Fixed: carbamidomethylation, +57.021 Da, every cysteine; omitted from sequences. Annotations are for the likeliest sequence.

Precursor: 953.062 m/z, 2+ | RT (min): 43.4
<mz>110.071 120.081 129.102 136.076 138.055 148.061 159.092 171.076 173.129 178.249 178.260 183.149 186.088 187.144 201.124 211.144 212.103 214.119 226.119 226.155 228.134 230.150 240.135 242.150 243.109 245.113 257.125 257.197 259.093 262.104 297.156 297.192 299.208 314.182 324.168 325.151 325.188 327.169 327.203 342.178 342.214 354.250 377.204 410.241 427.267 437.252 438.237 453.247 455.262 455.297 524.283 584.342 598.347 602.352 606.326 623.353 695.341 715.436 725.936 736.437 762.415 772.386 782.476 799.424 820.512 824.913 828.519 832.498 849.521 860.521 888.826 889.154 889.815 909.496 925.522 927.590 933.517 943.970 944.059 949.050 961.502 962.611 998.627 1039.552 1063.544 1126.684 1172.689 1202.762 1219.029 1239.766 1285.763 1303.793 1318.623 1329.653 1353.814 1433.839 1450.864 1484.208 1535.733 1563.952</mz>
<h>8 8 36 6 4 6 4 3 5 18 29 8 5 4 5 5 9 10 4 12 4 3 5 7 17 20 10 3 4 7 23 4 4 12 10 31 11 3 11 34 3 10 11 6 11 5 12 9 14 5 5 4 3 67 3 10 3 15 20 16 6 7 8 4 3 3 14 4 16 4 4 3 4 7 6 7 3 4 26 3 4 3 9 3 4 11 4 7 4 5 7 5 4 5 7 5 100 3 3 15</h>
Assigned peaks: 148.061 [y1], 183.149 [internal LP-CO], 186.088 [b2], 211.144 [internal LP], 212.103 [internal PN], 214.119 [internal GGV], 226.155 [internal PK], 228.134 [internal NI], 230.150 [internal KT], 242.150 [internal IQ], 243.109 [b3], 257.197 [internal KK], 314.182 [a4], 324.168 [b4-H2O], 325.151 [b4-NH3], 325.188 [internal LPN], 327.203 [internal GGVL], 342.178 [b4], 354.250 [internal PKK], 377.204 [y3], 427.267 [a5], 437.252 [b5-H2O], 438.237 [b5-NH3], 453.247 [internal PNIQ], 455.262 [b5], 455.297 [internal PKKT], 524.283 [internal PNIQA], 584.342 [y5-H2O], 602.352 [y5], 623.353 [internal PNIQAV], 715.436 [y6], 725.936 [y13++], 762.415 [b8-NH3], 782.476 [y14++], 828.519 [y7], 860.521 [y16++], 927.590 [y8], 944.059 [parent-H2O++], 998.627 [y9], 1126.684 [y10], 1172.689 [b12-H2O], 1239.766 [y11], 1285.763 [b13-H2O], 1353.814 [y12], 1433.839 [y13-NH3], 1450.864 [y13], 1563.952 [y14]
Leading candidate: QGGVLPNIQAVLLPKKTE
Estimated confidence: 0.99
Other possibilities: nothing close
Modified residues: none | Formula: C86H149N23O25 | Theoretical neutral mass: 1904.1095 Da | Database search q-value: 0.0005 | Cleavage: one end was not made by the enzyme

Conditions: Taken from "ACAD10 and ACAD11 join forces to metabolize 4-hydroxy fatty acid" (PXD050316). Species of origin: Homo sapiens. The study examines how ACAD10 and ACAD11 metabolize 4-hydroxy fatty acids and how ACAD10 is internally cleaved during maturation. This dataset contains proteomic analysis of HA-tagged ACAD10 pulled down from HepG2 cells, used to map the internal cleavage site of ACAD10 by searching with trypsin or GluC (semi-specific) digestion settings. Experimental condition: material: cell lysate affinity pull-down; extract: anti-HA pull-down. The proteins had been digested by Glu-C. MS/MS on Orbitrap Fusion Lumos, fragmentation by HCD.